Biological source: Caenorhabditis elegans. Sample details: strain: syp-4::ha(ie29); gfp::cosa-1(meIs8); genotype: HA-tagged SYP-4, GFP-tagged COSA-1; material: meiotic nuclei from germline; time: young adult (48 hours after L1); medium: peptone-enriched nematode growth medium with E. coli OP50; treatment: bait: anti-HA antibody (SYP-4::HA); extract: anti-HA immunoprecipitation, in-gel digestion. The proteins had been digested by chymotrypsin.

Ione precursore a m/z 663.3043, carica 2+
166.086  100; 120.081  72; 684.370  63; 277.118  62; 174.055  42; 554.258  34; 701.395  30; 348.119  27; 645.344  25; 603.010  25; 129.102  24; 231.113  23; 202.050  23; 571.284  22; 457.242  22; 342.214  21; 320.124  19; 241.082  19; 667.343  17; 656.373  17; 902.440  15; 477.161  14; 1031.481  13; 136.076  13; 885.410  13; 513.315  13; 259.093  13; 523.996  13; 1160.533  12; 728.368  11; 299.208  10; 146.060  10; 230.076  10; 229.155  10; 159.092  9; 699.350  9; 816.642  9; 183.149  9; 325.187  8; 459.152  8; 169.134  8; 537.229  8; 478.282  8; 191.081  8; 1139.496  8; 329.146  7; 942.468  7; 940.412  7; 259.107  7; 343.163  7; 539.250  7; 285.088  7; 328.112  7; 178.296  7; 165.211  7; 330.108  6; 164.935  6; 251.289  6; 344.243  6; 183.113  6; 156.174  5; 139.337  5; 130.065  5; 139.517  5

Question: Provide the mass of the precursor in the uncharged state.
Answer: Computed: 1324.594 Da. Method: (m/z − 1.00728) × 2.

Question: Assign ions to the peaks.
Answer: y1 +F = 166.086, b3 +KNV = 342.214, b4 +D = 457.242, b5 +N = 571.284, b6 +I = 684.370, b7 +W[Dioxidation] = 902.440, b8 +E = 1031.481, b9 +E = 1160.533, y2-18 = 277.118, b3-17 = 325.187, b5-17 = 554.258, b6-17 = 667.343, b7-17 = 885.410, a6 = 656.373, internal DN = 230.076, internal EE-18 = 241.082, internal EE = 259.093, internal W[Dioxidation]E-28 = 320.124, internal NVD = 329.146, internal W[Dioxidation]E-18 = 330.108, internal DNI = 343.163, internal W[Dioxidation]E = 348.119, internal W[Dioxidation]EE-18 = 459.152, internal W[Dioxidation]EE = 477.161, Imm-F = 120.081, Imm-W = 159.092

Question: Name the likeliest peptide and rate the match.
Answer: KNVDNIW[Dioxidation]EEF
Chance of being right: 0.90
Other possibilities: none close